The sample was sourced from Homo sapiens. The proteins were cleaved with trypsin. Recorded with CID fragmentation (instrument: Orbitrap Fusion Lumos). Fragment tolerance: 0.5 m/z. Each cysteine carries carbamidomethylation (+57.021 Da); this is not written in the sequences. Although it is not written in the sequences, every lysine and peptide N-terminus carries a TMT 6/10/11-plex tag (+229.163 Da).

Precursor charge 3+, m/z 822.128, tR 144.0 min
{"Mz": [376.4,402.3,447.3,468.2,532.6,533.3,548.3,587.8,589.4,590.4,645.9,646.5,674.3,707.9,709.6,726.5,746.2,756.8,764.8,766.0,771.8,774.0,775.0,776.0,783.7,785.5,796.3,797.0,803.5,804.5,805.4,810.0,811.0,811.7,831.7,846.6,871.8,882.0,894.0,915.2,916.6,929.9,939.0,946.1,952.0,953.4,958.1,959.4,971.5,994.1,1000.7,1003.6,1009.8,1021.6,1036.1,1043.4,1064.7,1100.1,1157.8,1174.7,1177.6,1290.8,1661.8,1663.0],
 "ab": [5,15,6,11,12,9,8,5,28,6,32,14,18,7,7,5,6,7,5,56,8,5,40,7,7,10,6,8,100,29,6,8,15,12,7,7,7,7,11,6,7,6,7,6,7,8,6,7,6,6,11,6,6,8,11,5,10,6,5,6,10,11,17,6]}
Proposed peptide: SVDQYLELIGNSLPGTTAK, probability 99%
Elemental formula: C104[13C]8H184N24[15N]2O35 | Theoretical neutral mass: 2463.3626 Da | Intensity explained: 54% | Source protein: Protein Niban 2 (NIBAN2, Q96TA1) | Position in protein: 127-145 | Organism: Homo sapiens | Measured neutral mass: 2463.362 Da | Order not fixed by the main ion series: S1-L6, P14-T16
Annotation: 376.4: y1; 447.3: y2; 548.3: y3; 803.5: y6; 402.3: y6++; 916.6: y7; 1003.6: y8; 1174.7: y10; 587.8: y10++; 468.2: b6++; 1064.7: b7; 1177.6: b8; 589.4: b8++; 1290.8: b9; 645.9: b9++; 674.3: b10++; 775.0: b12++; 1661.8: b13; 1009.8: b17++; 785.5: y6-H2O; 1000.7: b17-H2O++; 1036.1: b18-H2O++; 804.5: y6 isotope; 1663.0: b13 isotope